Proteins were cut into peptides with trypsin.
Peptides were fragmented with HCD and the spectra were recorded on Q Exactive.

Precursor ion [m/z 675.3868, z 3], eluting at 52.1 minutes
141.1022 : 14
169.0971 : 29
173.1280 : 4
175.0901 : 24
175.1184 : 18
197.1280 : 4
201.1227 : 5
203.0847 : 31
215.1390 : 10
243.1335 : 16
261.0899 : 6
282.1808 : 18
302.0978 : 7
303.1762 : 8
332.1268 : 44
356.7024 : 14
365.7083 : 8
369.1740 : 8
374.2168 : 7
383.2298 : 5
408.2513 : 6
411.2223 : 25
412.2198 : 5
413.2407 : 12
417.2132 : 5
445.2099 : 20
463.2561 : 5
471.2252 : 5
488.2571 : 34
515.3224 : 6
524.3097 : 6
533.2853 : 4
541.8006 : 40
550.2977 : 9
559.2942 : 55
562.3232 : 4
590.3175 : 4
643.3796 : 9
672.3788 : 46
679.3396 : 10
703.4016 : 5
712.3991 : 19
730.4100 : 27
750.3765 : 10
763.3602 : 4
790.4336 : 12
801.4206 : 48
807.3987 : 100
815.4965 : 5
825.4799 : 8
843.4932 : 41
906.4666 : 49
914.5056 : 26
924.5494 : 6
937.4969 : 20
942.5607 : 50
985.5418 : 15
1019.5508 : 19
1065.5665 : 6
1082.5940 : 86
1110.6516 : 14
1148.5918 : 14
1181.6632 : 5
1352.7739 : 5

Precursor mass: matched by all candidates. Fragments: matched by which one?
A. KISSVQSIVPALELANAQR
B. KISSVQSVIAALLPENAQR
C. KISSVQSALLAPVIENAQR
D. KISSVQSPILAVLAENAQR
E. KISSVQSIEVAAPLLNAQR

A, peptide KISSVQSIVPALELANAQR. Matching the b and y ions to the spectrum gives 20 for A, 11 for B, 8 for C, 9 for D and 11 for E.

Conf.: near certain
Annotated peaks:
y10	1082.59
y5	559.29
b9	942.56
y7	801.42
y6	672.38
b8	843.49
y10++	541.80
y4	488.26
internal-PA	169.10
b7	730.41
y8	914.51
internal-PALE	411.22
b7-H2O	712.40
internal-PAL	282.18
y1	175.12
internal-LE	243.13
y9	985.54
internal-PA-CO	141.10
b7-H2O++	356.70
b11	1110.65
b8-H2O++	413.24
internal-LE-CO	215.14
b6	643.38
b8-H2O	825.48
b7++	365.71
y2	303.18
y3	374.22
y10-NH3	1065.57
internal-PALEL	524.31
b9-H2O	924.55
b5	515.32
a8	815.50
y11	1181.66
b13	1352.77
internal-IS	201.12
internal-VP	197.13
y10-NH3++	533.29
internal-IS-CO	173.13
Likely interfering peptide: EDGIFSIEVNTK/2 at m/z 676.34, with b3 302.10, y5 590.32, y6 703.40, y7 790.43, y8 937.50